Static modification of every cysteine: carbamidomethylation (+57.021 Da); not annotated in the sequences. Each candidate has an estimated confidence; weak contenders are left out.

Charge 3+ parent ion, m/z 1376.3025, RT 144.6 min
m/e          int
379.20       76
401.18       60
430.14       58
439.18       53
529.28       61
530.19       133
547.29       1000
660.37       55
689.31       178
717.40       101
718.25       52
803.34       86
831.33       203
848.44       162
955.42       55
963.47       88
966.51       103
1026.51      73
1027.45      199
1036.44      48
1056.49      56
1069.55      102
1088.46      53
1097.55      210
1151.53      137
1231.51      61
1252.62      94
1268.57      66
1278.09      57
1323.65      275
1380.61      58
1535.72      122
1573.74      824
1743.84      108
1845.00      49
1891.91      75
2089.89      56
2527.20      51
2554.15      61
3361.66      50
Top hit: APVPRPGYQMPEPDGCSSYFFGLPVPEGMDMGIPAMTK - 90%
Chemical formula: C184H276N44O54S5
Error: +1.2 ppm
Share of listed intensity explained: 76%
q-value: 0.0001
Protein match: Group XIIB secretory phospholipase A2-like protein (PLA2G12B, A0A023I9C8)
Protein positions: 91-128
Taxon: Sparus aurata
Order not shown by the fragments: A1-Q9, P11-E12, P13-D14, G15-F21, G22-L23, P24-V25, P26-E27, G28-M29, P34-A35, M36-K38
Assignments: 547.29 [y5+] | 1573.74 [y15+] | 1323.65 [b12+] | 1097.55 [b10+] | 689.31 [y13++] | 848.44 [y8+] | 1151.53 [y11+] | 530.19 [int(PEGMD)] | 1535.72 [b14+] | 1743.84 [y17+] | 966.51 [b9+] | 1069.55 [a10+] | 717.40 [y7+] | 963.47 [y9+] | 379.20 [y3+] | 1268.57 [b23-H2O++] | 2554.15 [b23+] | 529.28 [y5-H2O+] | 401.18 [int(PAMT)] | 430.14 [int(PDGC)] | 660.37 [y6+] | 955.42 [b18-NH3++] | 439.18 [int(PEPD)] | 1036.44 [b19-H2O++]

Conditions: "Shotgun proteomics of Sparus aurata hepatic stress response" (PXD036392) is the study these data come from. Biological source: Sparus aurata. Sample details: material: liver; trial: hypoxia; time: 48 h. The sample was digested using trypsin. Measured on Q Exactive.